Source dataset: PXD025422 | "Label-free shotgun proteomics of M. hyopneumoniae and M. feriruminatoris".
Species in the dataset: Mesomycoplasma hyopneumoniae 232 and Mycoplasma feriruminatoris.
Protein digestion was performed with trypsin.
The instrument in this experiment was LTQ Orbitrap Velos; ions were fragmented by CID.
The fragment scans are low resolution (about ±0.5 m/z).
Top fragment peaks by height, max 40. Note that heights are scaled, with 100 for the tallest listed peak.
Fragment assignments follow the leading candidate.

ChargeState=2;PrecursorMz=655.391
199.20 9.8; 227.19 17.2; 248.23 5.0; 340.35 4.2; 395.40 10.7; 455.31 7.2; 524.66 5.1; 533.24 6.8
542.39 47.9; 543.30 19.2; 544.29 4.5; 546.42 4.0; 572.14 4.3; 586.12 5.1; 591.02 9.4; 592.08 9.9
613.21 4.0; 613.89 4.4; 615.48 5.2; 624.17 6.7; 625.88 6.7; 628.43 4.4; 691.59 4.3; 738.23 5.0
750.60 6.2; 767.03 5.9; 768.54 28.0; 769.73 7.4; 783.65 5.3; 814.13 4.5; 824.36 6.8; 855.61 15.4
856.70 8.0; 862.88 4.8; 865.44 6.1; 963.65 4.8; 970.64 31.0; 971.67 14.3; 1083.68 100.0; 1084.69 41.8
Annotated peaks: y2 at 248.23; y3 at 395.40; y7 at 855.61; y8 at 970.64; y9 at 1083.68; b2 at 227.19; b3 at 340.35; b4 at 455.31; a2 at 199.20; y4 or b5 at 542.39; y6 or b7 at 768.54; y7 13C at 856.70; y8 13C at 971.67; y9 13C at 1084.69
Proposed sequence: LILDSLIFFTK [0.99]
Molecular formula: C65H104N12O16
Calculated mass: 1308.7693 Da
From protein: Alkaline amylopullulanas (mhp605, Q5ZZV2)
Protein positions: 312-322
Order taken from the database: S5-F8, T10-K11